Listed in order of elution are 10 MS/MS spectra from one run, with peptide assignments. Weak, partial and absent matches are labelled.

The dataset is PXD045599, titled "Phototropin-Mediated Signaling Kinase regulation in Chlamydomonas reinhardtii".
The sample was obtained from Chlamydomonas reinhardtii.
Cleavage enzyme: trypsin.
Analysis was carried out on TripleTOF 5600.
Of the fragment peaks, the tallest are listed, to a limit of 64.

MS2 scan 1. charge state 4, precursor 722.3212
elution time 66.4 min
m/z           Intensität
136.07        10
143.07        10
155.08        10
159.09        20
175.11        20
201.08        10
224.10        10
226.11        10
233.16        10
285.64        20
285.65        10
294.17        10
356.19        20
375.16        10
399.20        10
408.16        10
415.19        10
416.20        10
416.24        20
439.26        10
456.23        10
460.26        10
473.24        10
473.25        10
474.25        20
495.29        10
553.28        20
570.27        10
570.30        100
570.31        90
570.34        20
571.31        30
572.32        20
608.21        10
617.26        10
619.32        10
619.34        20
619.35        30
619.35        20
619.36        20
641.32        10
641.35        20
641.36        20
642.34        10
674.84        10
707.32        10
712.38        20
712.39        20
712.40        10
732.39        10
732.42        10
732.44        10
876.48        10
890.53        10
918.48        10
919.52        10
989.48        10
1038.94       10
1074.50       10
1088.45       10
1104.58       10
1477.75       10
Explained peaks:
473.25	y5
570.30	y6
285.65	y6²⁺
641.35	y7
712.38	y8
294.17	b2
619.32	b5
732.42	b6
918.48	b7
1104.58	b9
399.20	y4-NH3
456.23	y5-NH3
553.28	y6-NH3
439.26	internal PLDL
159.09	immonium W
Top hit: RHPLDLWADDEGADDS[+79.9663]DGGAAAPGPGSR as its M+1 isotope
Estimated probability: 90%
Also possible: none in contention

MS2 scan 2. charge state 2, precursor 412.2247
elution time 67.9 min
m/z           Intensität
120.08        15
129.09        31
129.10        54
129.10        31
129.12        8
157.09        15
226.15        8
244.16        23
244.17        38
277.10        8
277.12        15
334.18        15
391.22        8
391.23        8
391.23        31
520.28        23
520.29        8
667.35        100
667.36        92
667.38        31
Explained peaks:
244.17	y2
391.23	y3
520.28	y4
667.35	y5
334.18	y5²⁺
129.10	a2
277.12	internal FE
120.08	immonium F
Top hit: GVFEFPK
Estimated probability: 99%
Also possible: none in contention

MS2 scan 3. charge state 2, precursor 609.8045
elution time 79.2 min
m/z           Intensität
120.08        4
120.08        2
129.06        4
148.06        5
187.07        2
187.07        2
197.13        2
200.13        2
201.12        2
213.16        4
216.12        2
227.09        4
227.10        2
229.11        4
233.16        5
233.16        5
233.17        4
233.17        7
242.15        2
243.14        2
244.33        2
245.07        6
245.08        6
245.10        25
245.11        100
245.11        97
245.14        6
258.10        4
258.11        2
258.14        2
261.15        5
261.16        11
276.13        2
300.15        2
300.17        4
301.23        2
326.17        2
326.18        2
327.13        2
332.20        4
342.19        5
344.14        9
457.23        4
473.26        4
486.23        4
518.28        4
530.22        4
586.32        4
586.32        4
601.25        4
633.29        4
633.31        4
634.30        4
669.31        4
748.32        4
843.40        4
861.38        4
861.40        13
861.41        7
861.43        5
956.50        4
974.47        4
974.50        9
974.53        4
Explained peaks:
148.06	y1
245.11	y2
261.16	b2
861.40	b8
974.47	b9
227.10	y2-H2O
843.40	b8-H2O
233.17	a2
258.11	internal AGE
326.17	internal DLP
344.14	internal LDD
120.08	immonium F
Top hit: IFAGELDDLPE
Estimated probability: 55%
Also possible: none in contention

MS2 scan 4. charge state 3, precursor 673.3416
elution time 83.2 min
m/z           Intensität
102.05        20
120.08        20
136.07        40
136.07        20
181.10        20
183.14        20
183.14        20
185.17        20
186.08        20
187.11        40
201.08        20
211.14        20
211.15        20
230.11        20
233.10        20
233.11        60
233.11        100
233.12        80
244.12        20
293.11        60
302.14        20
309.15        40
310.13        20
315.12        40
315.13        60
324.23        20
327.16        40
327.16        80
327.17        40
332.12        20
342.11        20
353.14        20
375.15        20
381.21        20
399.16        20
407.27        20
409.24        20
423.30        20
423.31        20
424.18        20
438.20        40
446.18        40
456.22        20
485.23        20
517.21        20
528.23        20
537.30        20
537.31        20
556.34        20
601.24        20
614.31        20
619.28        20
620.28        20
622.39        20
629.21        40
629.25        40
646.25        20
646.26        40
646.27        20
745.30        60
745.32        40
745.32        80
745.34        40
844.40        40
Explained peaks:
233.11	y2
556.34	y5
315.13	b3
446.18	b4
517.21	b5
646.25	b6
745.32	b7
844.40	b8
136.07	immonium Y
Top hit: ANEMAEVVYEPTQPLIVD
Estimated probability: 85%
Also possible: none in contention

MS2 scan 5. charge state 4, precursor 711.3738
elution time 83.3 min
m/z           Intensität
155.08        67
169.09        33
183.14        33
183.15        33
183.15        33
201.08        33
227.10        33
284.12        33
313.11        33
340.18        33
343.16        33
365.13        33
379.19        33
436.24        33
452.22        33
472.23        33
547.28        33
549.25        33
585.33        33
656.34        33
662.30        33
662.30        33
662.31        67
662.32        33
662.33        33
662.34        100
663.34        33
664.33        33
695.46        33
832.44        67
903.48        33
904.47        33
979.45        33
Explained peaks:
436.24	y3
662.32	y5
832.44	y7
903.48	y8
201.08	b2
662.33	b14²⁺
547.28	y4-H2O
904.47	y8 13C
Top hit: EAEAALAADPAANKEYLPIAGLPEFNR as its M+1 isotope
Estimated probability: 55%
Also possible: EAEAALAADPAAN[+0.9840]KEYLPIAGLPEFNR - 5%
A deamidated peptide is hard to tell from a heavier isotope of the unmodified one.

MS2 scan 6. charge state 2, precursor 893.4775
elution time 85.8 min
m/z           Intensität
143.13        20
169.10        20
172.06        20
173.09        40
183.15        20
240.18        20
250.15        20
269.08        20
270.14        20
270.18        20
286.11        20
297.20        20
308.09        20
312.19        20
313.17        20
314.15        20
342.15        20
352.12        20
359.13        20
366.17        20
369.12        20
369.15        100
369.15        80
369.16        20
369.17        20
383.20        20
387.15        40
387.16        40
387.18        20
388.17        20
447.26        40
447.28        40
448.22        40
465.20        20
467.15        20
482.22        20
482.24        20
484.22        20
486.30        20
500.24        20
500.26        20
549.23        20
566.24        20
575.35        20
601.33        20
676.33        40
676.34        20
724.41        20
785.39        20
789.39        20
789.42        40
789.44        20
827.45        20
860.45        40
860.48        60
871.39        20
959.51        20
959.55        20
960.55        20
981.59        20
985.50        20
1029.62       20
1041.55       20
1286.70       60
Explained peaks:
447.26	y5
676.33	y7
789.42	y8
860.45	y9
959.51	y10
1286.70	y13
286.11	b2
387.16	b3
500.24	b4
1041.55	y11-NH3
269.08	b2-NH3
369.15	b3-H2O
482.24	b4-H2O
270.18	internal VVA
Top hit: [+43.0058]-QNTLLDVVAINDSGGVK
Estimated probability: 90%
Also possible: none in contention

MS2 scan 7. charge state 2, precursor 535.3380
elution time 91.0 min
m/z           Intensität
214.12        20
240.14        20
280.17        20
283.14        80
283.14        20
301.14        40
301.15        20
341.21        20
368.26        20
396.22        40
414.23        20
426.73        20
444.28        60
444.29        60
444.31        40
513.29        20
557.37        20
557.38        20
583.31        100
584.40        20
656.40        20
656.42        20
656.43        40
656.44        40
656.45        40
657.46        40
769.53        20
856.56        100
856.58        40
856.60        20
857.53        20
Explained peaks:
444.29	y4
557.37	y5
656.43	y6
856.56	y8
214.12	b2
301.15	b3
414.23	b4
283.14	b3-H2O
396.22	b4-H2O
Top hit: [+43.0058]-AVSLVLPSLK
Estimated probability: 85%
Also possible: none in contention

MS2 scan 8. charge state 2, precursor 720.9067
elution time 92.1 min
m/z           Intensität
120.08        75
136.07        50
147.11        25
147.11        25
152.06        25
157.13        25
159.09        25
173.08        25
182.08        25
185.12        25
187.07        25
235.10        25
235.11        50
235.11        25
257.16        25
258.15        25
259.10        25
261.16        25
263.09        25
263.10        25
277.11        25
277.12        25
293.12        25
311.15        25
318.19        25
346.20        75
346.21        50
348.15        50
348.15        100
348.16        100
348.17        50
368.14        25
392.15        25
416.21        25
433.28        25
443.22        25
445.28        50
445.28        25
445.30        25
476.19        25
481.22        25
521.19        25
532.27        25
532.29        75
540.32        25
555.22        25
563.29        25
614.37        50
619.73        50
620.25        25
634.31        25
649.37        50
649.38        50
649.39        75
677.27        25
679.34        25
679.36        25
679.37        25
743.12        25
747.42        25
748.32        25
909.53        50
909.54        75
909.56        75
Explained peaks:
147.11	y1
346.21	y3
445.28	y4
649.37	y6
909.53	y8
348.16	b3
532.29	b5
679.34	b6
257.16	y2-H2O
258.15	y2-NH3
443.22	b4-H2O
157.13	a2
445.28	internal LAFL
120.08	immonium F
Top hit: LAM[+31.9898]LAFLGFVAQK
Estimated probability: 90%
Also possible: none in contention

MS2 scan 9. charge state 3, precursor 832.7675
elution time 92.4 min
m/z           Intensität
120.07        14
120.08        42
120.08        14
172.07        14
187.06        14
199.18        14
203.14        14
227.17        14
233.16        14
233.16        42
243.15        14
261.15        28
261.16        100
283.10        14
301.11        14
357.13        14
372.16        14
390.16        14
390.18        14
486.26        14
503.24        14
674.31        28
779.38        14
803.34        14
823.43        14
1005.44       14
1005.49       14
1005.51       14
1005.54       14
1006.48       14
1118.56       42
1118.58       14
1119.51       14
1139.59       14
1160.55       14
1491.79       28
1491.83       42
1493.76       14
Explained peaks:
203.14	y2
503.24	y5
779.38	y7
1005.49	y9
1118.56	y10
261.16	b2
1491.79	b13
243.15	b2-H2O
233.16	a2
283.10	internal NGE-H2O
301.11	internal NGE
390.16	internal PEY
486.26	internal RSEI
674.31	internal PEYLNG
120.08	immonium F
Top hit: LFLPSGLYDRSEIPEYLNGELA
Estimated probability: 90%
Also possible: none in contention

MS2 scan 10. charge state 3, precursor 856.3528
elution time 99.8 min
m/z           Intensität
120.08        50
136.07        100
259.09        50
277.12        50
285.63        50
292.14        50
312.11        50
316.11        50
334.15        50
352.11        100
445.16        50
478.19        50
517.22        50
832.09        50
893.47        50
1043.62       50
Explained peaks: no ion series assigned
Top hit: no confident match